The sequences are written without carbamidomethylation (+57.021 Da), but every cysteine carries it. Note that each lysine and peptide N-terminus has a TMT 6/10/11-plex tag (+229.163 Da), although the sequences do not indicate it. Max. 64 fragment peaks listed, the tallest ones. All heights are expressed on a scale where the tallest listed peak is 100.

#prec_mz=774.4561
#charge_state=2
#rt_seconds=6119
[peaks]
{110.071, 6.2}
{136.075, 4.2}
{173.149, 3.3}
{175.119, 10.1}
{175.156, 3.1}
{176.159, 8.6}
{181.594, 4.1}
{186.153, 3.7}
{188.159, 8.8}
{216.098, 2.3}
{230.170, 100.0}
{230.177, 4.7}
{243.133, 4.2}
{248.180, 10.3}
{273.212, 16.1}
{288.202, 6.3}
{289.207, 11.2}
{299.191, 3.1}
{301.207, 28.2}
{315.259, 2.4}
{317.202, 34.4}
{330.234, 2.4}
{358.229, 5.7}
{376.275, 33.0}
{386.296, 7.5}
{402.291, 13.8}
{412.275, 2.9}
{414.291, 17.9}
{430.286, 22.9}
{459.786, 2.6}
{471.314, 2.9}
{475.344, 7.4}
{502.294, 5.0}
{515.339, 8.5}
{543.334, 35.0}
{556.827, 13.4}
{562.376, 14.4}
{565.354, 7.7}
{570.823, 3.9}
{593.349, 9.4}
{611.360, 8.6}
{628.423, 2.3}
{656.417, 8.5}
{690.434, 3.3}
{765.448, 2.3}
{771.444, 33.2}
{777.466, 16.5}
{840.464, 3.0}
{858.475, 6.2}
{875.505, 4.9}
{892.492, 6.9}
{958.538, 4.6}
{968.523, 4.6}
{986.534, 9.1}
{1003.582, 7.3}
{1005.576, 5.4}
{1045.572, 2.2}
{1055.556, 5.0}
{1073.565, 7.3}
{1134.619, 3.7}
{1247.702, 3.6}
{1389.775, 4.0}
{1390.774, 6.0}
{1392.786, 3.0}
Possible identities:
  ALELDSQSVK (99%)
PTMs: only the fixed ones
Elemental formula: C62[13C]8H120N14[15N]2O22
Theoretical neutral mass: 1546.8972 Da
Precursor error: +0.3 ppm
Share of listed intensity explained: 62%
Bonds covered: 9 of 9
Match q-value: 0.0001
Source protein: E3 ubiquitin-protein ligase CHIP (STUB1, A0A4X1SS64)
Taxon: Sus scrofa
Observed mass: 1546.898 Da
Residues whose order the peaks leave open: none
Peak labels:
216.098  internal SQ
230.170  intact tag
243.133  internal LE
273.212  a1
301.207  b1
376.275  y1
386.296  a2
414.291  b2
475.344  y2
515.339  a3
543.334  b3
562.376  y3
628.423  a4
656.417  b4
690.434  y4
765.448  prec-H2O++
771.444  b5
777.466  y5
840.464  b6-H2O
858.475  b6
892.492  y6
958.538  a7
968.523  b7-H2O
986.534  b7
1005.576  y7
1045.572  a8
1055.556  b8-H2O
1073.565  b8
1134.619  y8
1247.702  y9

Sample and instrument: The specimen is from Sus scrofa domesticus. Sample details: material: lung tissue; tmt mix: control and hydrogen sulfide inhalation lung samples; fraction: fraction 4. Proteolytic enzyme: trypsin. Instrument and fragmentation method: Orbitrap Fusion Lumos, HCD.